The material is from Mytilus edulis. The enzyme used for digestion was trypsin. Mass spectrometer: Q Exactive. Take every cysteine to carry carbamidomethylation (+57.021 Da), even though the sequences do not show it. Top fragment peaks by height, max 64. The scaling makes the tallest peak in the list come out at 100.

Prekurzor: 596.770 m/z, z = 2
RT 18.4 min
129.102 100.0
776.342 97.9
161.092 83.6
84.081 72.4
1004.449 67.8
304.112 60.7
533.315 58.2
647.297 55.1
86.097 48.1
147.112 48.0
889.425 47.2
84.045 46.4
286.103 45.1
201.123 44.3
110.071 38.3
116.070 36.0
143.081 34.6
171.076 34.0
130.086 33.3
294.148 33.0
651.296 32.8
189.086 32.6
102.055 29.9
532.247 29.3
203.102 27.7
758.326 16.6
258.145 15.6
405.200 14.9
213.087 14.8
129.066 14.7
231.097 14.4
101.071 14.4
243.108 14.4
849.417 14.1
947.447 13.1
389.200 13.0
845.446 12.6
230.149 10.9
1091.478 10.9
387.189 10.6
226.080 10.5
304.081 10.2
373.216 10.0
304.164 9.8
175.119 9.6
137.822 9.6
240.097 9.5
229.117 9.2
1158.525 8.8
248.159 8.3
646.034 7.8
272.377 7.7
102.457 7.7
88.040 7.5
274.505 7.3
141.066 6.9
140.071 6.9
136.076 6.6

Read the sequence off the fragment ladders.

A precursor at m/z 596.770 with charge 2+ means a neutral mass of 1191.525 Da.

Starting from water plus a proton (19.018), the y series reads from the C-terminus:
y1 147.112: +128.094 = K
y3 405.200: +258.088 = maybe E + E
y5 647.297: +242.097 = tentatively N + Q, order unknown
y6 776.342: +129.045 = E
y7 889.425: +113.083 = L/I
y8 1004.449: +115.024 = D
y9 1091.478: +87.029 = S
What remains between the final y ion and the whole peptide (MH+)? 101.05 = T

The b-ion series, read from the N-terminus, with a start of 1.007 (one proton):
b2 189.086: +188.079 = tentatively G + M, or S + T, order unknown
b3 304.112: +115.026 = D

So far the sequence reads TSDLE[gap 242.097][gap 258.088]K, with masses in place of the unread parts. L stands for leucine or isoleucine, which have the same mass.

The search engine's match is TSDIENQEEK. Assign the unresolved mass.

- NQ: calculated 242.102, observed 242.097
- EE: calculated 258.085, observed 258.088
Calculated mass 1191.526 Da; observed 1191.525 Da.

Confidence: secure
Identified fragments:
imm. E-H2O	84.045
imm. K-NH3	84.081
imm. L/I	86.097
imm. D	88.040
imm. Q	101.071
imm. E	102.055
y1-H2O	129.102
y1-NH3	130.086
y1	147.112
a2	161.092
b2-H2O	171.076
b2	189.086
DI-CO internal	201.123
DI internal	229.117
NQ internal	243.108
y2-H2O	258.145
b3-H2O	286.103
b3	304.112
y3-H2O	387.189
y3	405.200
y5	647.297
y6-H2O	758.326
y6	776.342
y7	889.425
y8	1004.449
y9	1091.478